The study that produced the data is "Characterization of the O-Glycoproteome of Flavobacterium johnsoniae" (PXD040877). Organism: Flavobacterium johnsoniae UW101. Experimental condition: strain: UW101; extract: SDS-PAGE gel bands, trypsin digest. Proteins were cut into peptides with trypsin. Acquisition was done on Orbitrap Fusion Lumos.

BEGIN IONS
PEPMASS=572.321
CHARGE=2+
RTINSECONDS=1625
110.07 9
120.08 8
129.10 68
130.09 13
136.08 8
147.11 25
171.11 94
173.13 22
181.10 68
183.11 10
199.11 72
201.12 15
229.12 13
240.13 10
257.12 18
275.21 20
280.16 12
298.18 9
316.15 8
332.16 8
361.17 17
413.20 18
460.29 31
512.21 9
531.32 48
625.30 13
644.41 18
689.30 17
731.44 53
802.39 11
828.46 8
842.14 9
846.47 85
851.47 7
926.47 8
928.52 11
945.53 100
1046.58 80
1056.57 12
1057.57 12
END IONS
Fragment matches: 147.11 is y(1), 275.21 is y(2), 460.29 is y(4), 531.32 is y(5), 644.41 is y(6), 731.44 is y(7), 846.47 is y(8), 945.53 is y(9), 1046.58 is y(10), 199.11 is b(2), 298.18 is b(3), 413.20 is b(4), 129.10 is y(1)-18, 130.09 is y(1)-17, 828.46 is y(8)-18, 181.10 is b(2)-18, 280.16 is b(3)-18, 171.11 is a(2), 173.13 is int(TV-28), 183.11 is int(TV-18), 201.12 is int(TV), 257.12 is int(AGQ), 316.15 is int(TVD)
Likeliest peptide: PTVDSIAGQKK
ID confidence: 99%
Also possible: none
PTMs: none
Cleavage: one end was not made by the enzyme